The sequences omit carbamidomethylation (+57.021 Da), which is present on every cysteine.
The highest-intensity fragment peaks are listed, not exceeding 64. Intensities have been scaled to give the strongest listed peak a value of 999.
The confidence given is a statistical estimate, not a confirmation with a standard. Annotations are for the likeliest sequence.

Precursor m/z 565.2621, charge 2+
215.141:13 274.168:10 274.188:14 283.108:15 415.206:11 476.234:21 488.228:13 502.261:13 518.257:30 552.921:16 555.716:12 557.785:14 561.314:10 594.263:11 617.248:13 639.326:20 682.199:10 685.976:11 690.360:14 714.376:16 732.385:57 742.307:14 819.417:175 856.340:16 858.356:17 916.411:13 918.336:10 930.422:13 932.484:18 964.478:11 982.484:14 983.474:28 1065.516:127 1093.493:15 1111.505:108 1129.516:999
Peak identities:
274.188,y2
283.108,a2
518.257,y4
594.263,b4-H2O
714.376,y5-H2O
732.385,y5
819.417,y6
856.340,b6
964.478,y7-H2O
982.484,y7
1129.516,precursor
Ranking:
  M[Oxidation]YSK[hydroxyisobutyryl]EDVR: 0.90
Calculated monoisotopic mass: 1128.5121 Da; Error: -2.2 ppm; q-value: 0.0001; Protein match: Sulfite oxidase, mitochondrial (Suox, Q8R086); Position in protein: 85-92; Residues whose order the peaks leave open: E5-D6, V7-R8

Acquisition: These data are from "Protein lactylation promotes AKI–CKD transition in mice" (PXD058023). Sample origin: Mus musculus. Sample conditions: material: kidney. The proteins underwent trypsin digestion. Instrument for these spectra: timsTOF Pro. Note that fragments of known charge are reported as if singly charged.